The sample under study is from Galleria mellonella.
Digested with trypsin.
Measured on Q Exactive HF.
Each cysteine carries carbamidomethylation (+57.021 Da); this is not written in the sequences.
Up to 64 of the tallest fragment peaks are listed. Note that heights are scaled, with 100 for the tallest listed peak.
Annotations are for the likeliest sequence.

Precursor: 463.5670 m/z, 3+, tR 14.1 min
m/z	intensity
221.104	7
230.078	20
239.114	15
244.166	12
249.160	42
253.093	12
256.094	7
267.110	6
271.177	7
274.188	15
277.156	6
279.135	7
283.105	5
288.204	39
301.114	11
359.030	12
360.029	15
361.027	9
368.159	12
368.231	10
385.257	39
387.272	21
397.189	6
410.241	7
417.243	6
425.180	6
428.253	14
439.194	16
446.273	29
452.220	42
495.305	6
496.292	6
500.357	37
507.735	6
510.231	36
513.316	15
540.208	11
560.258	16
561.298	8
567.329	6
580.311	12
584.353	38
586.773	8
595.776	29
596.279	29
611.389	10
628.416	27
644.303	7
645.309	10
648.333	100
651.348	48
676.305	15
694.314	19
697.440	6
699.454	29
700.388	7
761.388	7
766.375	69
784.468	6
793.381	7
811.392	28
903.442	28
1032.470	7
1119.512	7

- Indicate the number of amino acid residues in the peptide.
  Length: 12 residues.

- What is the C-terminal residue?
  Arginine, symbol R.

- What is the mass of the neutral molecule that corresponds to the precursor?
  The m/z less the proton mass (1.00728), all multiplied by 3, is 1387.679 Da.

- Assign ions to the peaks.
  271.177 is y(2)-17, 288.204 is y(2), 417.243 is y(3), 425.180 is int(ASEH), 452.220 is y(7)^2, 507.735 is y(8)-18^2, 560.258 is y(9)^2, 580.311 is y(4), 586.773 is y(10)-18^2, 595.776 is y(10)^2, 596.279 is y(10)^2+i, 645.309 is y(11)^2, 651.348 is y(5), 766.375 is y(6), 903.442 is y(7), 1032.470 is y(8), 1119.512 is y(9)

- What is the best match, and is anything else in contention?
  VVASEHDAYELR (0.99)

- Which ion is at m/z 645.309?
  The identity of the m/z 645.309 peak is y(11)^2: the last 11 residues (VASEHDAYELR), charge 2+.

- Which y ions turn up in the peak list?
  y2, y3, y4, y5, y6, y7, y8, y9, y10 and y11.

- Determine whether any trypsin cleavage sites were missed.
  None were missed.

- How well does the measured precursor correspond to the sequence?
  Against the calculated m/z of 463.5650, the error is +4.3 ppm.